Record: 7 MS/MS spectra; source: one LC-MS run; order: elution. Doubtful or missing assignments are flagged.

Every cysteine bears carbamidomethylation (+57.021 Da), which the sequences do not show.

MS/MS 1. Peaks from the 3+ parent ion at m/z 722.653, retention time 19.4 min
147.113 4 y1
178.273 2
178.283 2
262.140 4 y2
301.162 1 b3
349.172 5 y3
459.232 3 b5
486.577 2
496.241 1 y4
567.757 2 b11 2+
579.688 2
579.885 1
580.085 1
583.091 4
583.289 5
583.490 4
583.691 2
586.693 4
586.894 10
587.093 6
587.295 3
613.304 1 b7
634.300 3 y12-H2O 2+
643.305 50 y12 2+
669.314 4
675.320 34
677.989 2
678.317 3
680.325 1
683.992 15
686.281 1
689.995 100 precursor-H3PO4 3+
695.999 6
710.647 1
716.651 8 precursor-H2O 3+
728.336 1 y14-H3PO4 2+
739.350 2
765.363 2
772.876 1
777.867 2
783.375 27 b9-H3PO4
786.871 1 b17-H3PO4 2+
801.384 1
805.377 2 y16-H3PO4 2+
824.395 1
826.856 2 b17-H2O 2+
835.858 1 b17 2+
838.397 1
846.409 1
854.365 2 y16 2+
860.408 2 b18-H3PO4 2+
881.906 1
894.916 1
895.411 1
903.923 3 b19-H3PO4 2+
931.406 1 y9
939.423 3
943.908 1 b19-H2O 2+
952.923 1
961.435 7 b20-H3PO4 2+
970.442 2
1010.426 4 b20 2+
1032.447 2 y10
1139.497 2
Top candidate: GSRSAPGTS[+79.9663]PRTSSSSSFSDK
Probability: 0.95
Mods: phosphorylation on S9
Chemical formula: C83H137N28O38P
Theoretical neutral mass: 2164.9386 Da

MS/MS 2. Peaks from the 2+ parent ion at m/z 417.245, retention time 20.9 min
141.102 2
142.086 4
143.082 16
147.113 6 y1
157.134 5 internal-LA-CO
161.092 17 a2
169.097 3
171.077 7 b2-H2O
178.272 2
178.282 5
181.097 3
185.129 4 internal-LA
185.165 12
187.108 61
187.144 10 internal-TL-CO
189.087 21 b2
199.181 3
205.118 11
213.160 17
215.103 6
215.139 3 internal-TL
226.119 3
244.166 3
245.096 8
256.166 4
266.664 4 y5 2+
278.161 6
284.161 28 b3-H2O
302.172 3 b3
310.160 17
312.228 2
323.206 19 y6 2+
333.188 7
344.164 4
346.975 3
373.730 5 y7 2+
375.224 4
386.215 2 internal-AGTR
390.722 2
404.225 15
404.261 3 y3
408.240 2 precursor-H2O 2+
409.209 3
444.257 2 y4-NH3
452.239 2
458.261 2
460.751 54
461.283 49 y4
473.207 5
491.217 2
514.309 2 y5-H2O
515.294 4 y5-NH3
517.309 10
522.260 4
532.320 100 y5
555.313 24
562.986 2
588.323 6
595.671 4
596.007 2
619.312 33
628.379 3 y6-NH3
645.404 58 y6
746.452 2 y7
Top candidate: STLAGTRK
Probability: 0.99
Mods: none
Chemical formula: C34H64N12O12
Theoretical neutral mass: 832.4767 Da
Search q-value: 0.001
Specificity: one end was not made by the enzyme

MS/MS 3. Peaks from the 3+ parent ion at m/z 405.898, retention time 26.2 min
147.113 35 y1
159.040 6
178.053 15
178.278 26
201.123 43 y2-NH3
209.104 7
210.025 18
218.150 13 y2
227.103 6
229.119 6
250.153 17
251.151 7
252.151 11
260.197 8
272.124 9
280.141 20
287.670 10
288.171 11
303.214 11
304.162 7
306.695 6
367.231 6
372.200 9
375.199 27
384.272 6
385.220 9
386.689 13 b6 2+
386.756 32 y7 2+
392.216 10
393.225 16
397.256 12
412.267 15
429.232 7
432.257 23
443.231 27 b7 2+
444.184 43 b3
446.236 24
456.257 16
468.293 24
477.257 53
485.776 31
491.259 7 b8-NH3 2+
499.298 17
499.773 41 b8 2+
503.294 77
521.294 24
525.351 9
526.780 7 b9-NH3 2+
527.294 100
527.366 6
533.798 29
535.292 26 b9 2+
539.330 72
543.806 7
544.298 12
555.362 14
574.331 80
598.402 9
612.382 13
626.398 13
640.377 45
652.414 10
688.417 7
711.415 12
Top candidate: [+43.0058]-ERDARTLLAK
Probability: 0.65

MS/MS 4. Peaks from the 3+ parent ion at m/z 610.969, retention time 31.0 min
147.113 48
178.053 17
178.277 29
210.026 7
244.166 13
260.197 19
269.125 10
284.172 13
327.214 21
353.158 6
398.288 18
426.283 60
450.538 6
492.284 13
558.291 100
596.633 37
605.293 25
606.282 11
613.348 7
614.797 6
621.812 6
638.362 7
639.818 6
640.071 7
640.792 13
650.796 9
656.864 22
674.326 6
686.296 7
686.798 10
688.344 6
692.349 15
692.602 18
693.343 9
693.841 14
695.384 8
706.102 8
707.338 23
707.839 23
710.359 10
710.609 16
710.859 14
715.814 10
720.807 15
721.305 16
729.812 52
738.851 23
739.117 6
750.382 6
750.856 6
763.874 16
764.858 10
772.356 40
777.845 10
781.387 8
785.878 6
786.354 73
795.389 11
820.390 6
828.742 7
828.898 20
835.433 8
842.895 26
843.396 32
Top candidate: not identified

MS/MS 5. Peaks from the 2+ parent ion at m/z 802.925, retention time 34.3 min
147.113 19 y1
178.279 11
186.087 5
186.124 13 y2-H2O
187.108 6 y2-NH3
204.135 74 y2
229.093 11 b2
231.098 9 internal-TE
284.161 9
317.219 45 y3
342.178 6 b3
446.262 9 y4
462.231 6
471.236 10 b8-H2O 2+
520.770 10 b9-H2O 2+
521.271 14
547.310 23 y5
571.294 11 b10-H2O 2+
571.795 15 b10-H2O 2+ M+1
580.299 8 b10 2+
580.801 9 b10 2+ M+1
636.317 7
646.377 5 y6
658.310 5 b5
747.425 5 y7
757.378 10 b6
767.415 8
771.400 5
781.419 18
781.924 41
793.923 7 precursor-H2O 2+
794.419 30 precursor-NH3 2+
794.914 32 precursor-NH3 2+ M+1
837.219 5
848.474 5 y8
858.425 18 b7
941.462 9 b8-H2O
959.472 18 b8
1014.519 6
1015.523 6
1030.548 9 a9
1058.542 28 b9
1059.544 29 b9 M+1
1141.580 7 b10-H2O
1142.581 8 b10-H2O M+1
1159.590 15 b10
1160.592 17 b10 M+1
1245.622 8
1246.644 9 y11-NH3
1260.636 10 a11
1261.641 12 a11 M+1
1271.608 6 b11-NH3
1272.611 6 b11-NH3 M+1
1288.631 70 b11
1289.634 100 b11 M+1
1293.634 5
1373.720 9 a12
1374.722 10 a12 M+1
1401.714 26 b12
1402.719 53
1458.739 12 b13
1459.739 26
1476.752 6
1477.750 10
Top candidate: [+43.0058]-GQICRVTTVTEIGK
Probability: 0.85
Mods: carbamylation on the N-terminus
Chemical formula: C66H117N21O23S
Theoretical neutral mass: 1603.8352 Da
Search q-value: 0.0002

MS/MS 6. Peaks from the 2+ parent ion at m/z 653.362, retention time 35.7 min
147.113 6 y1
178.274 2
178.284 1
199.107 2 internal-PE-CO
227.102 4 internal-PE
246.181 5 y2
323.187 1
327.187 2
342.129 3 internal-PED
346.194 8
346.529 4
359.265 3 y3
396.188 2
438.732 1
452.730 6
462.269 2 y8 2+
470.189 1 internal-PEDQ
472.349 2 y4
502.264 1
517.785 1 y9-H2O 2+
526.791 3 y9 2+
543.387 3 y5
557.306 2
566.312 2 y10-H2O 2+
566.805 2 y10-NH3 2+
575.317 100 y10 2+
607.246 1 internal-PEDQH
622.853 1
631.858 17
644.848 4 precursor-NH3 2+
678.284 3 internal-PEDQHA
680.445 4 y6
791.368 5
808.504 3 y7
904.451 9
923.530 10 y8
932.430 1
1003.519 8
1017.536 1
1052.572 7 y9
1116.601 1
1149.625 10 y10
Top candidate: [+43.0058]-IPEDQHALLVK
Probability: 0.90
Mods: carbamylation on the N-terminus
Chemical formula: C58H96N16O18
Theoretical neutral mass: 1304.7089 Da
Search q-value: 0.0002

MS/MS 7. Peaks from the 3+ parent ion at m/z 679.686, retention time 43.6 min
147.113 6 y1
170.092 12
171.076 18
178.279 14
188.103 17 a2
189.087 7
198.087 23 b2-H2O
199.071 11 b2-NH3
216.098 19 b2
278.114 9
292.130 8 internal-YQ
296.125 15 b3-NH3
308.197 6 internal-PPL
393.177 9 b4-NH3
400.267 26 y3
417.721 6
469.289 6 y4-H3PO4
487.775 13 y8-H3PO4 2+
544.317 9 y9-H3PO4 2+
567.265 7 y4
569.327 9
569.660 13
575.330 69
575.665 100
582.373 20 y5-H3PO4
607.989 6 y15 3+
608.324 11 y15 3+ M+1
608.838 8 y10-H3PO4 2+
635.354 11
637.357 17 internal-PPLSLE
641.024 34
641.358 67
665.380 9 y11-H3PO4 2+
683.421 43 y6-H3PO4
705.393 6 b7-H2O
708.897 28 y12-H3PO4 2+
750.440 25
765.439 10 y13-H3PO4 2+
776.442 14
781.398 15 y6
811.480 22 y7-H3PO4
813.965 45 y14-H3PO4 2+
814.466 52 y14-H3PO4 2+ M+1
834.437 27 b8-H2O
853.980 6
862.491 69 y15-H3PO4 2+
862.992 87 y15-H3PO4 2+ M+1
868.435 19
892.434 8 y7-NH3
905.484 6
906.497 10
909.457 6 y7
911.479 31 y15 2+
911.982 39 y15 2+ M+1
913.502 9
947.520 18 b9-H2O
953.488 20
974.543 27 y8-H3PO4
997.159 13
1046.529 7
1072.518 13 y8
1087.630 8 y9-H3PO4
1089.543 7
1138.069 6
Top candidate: QSPPLSLEIYQTLS[+79.9663]PRK
Probability: 0.99
Mods: phosphorylation on S14
Chemical formula: C88H146N23O30P
Theoretical neutral mass: 2036.0344 Da
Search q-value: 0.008

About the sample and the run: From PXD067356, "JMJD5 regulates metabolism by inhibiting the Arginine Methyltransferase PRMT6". Organisms in this study: Homo sapiens and Mus musculus. Conditions of this sample: genotype: JMJD5 wild type. Peptides were generated by digestion with trypsin. Instrument: Orbitrap Fusion Lumos, HCD.